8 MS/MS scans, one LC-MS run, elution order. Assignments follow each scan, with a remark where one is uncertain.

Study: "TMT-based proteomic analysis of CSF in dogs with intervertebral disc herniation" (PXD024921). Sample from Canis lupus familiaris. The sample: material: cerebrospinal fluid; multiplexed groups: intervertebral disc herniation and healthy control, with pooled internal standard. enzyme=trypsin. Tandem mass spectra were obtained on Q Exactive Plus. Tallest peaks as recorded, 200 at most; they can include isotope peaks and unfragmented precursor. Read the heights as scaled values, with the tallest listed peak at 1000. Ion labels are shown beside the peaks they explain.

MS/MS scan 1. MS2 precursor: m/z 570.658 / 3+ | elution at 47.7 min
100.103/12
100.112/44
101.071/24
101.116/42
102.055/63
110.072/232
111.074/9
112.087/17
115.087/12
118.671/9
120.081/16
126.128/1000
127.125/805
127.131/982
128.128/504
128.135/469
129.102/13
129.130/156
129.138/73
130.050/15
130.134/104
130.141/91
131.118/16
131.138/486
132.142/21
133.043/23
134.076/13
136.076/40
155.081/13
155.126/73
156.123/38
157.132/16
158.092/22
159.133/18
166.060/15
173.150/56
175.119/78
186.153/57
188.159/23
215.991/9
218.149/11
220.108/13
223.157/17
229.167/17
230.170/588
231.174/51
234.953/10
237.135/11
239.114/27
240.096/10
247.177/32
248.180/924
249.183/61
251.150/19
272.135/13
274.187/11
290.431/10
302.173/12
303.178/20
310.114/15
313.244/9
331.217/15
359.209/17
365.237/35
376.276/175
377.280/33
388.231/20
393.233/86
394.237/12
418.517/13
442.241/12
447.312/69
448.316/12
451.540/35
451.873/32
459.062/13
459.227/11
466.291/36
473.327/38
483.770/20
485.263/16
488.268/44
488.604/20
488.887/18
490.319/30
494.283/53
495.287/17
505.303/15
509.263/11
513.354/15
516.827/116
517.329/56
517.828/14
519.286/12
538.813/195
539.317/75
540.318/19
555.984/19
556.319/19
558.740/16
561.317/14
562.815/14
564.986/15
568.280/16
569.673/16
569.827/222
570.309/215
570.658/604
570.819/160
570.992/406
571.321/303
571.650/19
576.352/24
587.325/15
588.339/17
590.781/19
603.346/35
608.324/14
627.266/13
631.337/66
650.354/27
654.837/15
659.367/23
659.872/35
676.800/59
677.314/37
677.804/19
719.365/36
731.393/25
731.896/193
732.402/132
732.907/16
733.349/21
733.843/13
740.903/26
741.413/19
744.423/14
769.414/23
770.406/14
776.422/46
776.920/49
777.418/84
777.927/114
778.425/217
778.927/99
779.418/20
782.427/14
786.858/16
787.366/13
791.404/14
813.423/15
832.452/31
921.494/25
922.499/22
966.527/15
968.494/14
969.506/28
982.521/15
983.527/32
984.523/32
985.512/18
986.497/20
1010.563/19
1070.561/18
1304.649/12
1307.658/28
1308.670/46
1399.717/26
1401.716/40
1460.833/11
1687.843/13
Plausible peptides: no reliable match

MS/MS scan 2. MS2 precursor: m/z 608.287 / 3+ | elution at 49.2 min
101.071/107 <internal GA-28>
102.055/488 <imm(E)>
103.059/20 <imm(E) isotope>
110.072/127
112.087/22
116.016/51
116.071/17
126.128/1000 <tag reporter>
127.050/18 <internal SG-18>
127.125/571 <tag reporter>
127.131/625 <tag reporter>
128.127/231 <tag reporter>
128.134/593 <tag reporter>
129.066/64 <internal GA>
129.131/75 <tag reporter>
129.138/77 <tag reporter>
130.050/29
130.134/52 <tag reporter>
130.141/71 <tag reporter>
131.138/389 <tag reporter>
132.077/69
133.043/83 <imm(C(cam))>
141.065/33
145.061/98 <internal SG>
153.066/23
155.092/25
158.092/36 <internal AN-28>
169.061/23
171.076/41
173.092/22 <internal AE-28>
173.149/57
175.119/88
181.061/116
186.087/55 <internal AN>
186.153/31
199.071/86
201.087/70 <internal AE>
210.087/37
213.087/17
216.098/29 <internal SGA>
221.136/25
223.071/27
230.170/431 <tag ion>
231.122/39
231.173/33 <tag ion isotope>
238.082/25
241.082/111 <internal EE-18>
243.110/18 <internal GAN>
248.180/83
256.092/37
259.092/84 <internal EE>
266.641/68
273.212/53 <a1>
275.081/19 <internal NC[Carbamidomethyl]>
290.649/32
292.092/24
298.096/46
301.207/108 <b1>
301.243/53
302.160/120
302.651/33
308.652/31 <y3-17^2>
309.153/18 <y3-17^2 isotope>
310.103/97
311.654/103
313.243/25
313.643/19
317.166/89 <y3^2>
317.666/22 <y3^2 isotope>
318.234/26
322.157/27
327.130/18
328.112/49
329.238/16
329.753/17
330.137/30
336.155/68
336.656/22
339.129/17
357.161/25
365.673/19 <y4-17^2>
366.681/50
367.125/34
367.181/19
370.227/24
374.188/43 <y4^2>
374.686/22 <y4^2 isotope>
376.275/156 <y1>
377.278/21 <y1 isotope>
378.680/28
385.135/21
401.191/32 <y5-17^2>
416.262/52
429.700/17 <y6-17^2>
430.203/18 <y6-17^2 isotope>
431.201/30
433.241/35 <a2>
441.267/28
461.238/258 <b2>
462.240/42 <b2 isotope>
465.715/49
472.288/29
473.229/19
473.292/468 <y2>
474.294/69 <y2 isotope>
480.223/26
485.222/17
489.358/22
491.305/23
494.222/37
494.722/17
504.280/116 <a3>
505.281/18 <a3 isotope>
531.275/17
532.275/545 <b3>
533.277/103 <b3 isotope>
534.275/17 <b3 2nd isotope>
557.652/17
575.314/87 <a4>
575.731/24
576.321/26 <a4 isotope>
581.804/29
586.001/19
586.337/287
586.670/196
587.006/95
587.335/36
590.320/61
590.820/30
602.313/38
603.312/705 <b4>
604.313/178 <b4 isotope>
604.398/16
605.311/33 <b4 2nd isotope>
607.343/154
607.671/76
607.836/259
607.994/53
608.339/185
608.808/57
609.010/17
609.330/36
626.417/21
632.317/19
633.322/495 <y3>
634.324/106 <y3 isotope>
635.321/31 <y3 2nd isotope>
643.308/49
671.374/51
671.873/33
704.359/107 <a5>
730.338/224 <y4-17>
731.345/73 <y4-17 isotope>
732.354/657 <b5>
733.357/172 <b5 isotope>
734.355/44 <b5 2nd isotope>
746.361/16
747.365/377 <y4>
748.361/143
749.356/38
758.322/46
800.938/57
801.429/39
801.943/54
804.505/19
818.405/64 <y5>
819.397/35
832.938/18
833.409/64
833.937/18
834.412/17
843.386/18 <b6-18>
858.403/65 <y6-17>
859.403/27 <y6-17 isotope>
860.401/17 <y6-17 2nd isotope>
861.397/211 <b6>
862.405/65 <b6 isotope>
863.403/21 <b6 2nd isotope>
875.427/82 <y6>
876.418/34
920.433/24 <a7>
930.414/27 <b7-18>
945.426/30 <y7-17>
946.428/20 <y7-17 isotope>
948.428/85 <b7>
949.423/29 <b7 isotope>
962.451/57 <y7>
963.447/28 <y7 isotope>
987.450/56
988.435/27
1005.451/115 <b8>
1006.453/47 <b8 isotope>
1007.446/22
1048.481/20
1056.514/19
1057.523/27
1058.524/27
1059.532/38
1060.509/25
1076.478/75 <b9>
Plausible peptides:
1. [TMT6plex]-AC[Carbamidomethyl]AAEESGANC[Carbamidomethyl]D[Dehydrated]K[TMT6plex] (fairly confident, 90%)
Theoretical neutral mass: 1821.8391 Da
Protein: Albumin (ALB, P49822)

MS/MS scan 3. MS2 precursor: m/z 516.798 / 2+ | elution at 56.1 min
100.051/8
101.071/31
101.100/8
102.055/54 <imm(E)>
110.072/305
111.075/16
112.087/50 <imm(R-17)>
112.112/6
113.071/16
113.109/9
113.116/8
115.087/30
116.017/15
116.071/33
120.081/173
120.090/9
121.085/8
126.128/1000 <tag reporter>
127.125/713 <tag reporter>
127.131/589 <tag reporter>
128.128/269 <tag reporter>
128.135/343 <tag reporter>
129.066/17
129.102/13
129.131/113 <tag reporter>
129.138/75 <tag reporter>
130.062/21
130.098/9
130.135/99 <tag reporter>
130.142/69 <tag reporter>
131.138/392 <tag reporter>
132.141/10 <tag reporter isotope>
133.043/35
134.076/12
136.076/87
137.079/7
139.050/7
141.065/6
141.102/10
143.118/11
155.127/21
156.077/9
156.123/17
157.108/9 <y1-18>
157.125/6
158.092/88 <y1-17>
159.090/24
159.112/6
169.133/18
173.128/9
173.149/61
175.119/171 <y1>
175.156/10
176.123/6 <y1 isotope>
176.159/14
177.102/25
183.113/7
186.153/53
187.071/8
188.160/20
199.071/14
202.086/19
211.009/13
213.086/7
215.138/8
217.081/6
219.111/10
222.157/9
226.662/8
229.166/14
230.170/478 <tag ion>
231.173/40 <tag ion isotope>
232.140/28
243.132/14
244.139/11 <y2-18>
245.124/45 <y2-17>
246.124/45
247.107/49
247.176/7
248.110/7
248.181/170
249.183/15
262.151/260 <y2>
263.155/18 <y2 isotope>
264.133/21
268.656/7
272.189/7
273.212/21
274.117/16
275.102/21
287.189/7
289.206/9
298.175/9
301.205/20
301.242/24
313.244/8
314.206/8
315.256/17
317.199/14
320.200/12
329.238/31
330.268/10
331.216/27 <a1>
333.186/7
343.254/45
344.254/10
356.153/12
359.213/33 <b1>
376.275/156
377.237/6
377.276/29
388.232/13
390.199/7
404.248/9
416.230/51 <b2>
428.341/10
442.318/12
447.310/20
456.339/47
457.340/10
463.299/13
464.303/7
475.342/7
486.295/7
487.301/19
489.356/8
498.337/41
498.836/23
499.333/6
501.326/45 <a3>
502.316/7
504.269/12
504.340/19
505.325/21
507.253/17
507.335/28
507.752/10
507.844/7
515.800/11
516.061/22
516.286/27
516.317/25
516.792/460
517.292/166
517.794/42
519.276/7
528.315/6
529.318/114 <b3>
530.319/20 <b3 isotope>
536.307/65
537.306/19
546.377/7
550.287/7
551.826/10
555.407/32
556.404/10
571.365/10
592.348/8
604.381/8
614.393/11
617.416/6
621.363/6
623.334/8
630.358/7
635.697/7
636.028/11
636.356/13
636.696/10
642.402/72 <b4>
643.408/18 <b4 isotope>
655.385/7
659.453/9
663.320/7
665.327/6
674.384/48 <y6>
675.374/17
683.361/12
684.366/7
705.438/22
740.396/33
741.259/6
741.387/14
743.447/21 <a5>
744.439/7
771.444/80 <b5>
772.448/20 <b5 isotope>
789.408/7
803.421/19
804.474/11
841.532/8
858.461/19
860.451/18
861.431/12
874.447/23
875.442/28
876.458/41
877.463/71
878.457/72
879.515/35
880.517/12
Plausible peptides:
1. [TMT6plex]-EGILESR (confident, 98%)
Theoretical neutral mass: 1031.5814 Da
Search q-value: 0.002
Protein: Complement C3 (C3, A0A8C0NYP3)

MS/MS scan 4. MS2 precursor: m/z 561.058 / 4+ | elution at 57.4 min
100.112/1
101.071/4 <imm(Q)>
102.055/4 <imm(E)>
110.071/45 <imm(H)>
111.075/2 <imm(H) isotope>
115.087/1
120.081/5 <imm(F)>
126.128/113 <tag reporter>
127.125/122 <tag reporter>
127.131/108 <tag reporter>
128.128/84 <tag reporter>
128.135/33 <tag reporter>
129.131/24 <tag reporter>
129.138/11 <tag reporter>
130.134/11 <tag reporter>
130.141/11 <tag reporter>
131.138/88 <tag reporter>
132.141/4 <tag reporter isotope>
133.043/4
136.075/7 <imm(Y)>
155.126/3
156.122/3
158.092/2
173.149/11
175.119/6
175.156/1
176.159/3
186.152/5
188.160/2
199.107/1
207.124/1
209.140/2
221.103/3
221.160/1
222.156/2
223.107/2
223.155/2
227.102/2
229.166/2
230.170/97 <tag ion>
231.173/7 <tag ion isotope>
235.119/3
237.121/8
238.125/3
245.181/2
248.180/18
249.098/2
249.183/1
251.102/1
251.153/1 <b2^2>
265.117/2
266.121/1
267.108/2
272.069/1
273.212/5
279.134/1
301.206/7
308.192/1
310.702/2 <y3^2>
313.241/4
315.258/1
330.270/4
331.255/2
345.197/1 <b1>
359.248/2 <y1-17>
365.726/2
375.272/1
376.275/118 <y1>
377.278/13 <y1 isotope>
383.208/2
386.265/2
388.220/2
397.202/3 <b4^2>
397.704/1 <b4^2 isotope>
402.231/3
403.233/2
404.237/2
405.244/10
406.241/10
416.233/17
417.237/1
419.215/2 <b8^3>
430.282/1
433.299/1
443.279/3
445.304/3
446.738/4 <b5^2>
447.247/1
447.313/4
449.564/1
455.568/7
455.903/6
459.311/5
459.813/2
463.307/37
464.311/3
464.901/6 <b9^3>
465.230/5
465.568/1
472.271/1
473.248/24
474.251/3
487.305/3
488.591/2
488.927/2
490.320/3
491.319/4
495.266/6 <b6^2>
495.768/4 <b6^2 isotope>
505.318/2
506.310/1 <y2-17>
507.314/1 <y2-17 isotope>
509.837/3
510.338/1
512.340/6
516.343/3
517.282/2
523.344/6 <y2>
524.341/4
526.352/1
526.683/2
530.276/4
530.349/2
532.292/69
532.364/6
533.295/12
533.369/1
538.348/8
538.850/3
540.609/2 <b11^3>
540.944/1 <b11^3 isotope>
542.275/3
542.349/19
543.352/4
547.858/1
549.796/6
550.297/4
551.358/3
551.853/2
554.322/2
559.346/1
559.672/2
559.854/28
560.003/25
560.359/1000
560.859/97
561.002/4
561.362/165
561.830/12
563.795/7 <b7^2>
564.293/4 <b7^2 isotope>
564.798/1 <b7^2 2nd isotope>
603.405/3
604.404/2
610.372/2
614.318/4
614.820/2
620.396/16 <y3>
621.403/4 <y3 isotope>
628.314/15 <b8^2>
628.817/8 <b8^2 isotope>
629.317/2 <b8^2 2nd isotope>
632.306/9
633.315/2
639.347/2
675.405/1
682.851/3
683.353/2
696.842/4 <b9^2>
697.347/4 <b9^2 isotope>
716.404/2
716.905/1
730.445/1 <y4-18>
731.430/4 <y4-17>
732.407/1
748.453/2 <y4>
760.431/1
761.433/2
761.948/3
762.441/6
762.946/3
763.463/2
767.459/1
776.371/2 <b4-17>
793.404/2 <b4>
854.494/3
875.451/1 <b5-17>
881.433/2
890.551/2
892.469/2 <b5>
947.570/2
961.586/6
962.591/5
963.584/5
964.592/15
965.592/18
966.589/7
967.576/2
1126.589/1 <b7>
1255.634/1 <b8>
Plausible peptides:
1. [TMT6plex]-DRYEVPHEHVQPFK[TMT6plex] as its M+2 isotope (confident, 99%)
Theoretical neutral mass: 2238.1951 Da
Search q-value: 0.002

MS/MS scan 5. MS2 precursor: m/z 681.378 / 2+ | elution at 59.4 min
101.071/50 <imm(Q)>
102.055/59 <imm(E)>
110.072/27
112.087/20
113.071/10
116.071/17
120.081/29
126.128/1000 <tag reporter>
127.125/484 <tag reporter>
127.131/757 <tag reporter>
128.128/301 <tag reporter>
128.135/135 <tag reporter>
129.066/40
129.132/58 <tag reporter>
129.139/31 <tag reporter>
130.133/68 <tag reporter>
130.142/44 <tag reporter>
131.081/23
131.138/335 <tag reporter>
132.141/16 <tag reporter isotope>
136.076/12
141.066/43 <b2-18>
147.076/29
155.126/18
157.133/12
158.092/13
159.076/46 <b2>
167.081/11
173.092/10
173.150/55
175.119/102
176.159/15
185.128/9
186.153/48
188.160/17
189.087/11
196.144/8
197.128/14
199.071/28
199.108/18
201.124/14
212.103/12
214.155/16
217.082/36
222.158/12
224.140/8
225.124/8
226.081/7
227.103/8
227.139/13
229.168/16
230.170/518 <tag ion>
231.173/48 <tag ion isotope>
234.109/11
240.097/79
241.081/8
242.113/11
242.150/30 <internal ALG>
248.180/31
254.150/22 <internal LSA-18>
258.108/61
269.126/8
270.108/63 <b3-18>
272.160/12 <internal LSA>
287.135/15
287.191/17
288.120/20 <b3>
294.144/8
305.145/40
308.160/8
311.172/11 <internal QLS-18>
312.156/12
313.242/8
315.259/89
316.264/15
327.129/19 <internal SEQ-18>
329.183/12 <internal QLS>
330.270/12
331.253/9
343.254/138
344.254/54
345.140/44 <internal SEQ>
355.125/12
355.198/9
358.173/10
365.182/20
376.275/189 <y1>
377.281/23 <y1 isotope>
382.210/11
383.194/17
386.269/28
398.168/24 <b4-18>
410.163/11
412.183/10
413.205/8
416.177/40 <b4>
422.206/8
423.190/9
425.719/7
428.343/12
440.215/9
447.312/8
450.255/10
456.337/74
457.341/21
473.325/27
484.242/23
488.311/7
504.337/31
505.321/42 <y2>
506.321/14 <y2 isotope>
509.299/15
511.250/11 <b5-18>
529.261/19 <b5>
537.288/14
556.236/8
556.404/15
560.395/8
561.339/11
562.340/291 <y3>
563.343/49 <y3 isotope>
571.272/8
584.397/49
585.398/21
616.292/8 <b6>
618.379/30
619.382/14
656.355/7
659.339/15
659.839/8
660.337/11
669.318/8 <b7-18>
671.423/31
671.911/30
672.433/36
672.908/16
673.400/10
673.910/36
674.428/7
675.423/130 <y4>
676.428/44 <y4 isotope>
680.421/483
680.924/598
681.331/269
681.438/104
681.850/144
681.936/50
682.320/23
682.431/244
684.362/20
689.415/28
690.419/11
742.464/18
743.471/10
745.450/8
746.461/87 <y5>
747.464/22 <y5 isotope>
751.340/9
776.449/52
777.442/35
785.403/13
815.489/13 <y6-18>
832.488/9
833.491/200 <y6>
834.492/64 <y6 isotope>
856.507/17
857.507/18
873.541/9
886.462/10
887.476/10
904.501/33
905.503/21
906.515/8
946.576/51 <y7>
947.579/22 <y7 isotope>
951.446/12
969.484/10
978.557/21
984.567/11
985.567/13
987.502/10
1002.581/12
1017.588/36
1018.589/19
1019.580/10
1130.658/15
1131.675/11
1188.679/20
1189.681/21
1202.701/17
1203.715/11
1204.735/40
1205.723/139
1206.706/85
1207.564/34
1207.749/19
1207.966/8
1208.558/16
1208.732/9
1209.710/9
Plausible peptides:
1. ASEQLSALGEK[TMT6plex] (confident, 99%)
Theoretical neutral mass: 1360.7401 Da
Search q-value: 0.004
Protein: Apolipoprotein A-I (APOA1, P02648)

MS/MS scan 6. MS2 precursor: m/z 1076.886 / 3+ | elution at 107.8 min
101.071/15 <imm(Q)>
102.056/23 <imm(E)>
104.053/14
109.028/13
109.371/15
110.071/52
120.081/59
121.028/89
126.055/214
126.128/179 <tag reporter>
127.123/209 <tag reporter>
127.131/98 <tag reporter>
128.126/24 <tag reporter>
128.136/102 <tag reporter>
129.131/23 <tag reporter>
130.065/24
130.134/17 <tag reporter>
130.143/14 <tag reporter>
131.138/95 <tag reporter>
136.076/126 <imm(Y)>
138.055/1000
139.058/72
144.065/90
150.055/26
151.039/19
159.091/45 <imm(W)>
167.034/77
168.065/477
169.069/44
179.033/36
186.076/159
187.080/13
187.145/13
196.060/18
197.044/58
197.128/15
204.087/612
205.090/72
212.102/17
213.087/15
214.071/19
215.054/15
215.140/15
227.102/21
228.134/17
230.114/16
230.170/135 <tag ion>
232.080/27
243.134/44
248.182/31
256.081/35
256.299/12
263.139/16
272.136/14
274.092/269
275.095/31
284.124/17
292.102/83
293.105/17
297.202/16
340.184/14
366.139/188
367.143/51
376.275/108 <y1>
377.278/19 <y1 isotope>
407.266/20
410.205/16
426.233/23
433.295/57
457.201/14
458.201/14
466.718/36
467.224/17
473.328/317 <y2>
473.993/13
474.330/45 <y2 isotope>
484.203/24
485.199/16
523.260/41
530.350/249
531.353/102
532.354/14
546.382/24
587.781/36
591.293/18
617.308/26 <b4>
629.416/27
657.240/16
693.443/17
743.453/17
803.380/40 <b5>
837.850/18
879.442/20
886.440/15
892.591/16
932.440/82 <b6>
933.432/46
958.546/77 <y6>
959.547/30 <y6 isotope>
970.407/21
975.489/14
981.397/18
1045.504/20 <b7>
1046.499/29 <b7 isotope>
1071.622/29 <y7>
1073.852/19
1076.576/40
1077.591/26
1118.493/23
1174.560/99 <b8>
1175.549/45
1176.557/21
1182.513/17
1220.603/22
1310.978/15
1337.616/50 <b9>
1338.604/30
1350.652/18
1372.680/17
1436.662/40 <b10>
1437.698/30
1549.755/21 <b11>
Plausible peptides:
1. [TMT6plex]-GESNWELEYVLTQTYNIEDLQPK[TMT6plex] as its M+1 isotope (tentative, 55%)
2. [TMT6plex]-GESNWELEYVLTQTYN[Deamidated]IEDLQPK[TMT6plex] (doubtful, 30%)
3. [TMT6plex]-GESNWELEYVLTQ[Deamidated]TYNIEDLQPK[TMT6plex] (doubtful, 10%)
Protein: Acid sphingomyelinase-like phosphodiesterase (SMPDL3A, A0A8C0MYI6)

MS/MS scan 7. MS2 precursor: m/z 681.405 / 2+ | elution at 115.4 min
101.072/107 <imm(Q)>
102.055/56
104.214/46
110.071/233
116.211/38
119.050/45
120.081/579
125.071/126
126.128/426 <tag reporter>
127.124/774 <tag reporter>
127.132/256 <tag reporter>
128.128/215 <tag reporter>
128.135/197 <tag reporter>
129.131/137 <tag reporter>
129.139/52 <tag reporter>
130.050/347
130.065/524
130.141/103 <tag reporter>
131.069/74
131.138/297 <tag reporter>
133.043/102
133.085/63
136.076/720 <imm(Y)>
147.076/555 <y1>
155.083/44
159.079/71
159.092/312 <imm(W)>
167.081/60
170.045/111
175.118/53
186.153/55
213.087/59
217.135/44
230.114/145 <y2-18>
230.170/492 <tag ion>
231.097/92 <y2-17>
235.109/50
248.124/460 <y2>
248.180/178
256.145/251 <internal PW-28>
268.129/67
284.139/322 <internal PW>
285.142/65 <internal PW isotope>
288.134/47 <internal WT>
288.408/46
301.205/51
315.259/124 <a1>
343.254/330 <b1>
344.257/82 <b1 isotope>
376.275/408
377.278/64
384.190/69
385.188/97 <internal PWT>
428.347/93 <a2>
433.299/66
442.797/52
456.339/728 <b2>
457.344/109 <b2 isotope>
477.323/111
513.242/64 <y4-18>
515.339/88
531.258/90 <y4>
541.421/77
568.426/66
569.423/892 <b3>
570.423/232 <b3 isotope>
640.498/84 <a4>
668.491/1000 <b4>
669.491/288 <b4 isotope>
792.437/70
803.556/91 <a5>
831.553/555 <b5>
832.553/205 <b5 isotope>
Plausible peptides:
1. [TMT6plex]-LLIVYPWTQ (confident, 99%)
Theoretical neutral mass: 1360.7958 Da
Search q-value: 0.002

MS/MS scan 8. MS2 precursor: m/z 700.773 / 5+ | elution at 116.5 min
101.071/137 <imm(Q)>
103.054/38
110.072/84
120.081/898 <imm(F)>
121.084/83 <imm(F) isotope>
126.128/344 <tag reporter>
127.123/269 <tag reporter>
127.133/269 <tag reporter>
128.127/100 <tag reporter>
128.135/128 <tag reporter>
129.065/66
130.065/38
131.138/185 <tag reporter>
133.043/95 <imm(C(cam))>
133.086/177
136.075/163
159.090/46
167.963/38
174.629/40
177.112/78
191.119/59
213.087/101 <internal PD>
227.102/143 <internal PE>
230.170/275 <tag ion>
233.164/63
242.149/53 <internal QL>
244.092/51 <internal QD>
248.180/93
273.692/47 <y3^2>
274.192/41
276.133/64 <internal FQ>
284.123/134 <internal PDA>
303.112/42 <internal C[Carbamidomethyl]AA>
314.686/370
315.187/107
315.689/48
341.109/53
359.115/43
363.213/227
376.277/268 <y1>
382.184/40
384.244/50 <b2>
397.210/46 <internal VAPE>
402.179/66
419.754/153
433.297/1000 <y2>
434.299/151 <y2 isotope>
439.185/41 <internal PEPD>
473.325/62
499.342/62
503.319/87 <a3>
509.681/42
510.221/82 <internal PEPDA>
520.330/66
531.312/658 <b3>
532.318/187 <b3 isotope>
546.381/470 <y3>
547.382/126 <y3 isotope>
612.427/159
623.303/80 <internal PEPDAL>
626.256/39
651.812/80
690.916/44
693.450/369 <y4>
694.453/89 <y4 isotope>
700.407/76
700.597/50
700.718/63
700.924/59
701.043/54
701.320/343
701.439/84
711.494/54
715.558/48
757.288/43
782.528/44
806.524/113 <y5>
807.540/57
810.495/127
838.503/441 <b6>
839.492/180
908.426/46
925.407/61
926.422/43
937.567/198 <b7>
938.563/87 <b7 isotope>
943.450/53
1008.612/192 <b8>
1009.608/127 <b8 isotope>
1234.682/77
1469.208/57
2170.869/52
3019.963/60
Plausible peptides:
1. [TMT6plex]-PGFPPLVAPEPDALC[Carbamidomethyl]AAFQDNEQLFLGK[TMT6plex] (fairly confident, 90%)
Theoretical neutral mass: 3498.8263 Da
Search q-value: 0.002
Protein: Albumin (ALB, P49822)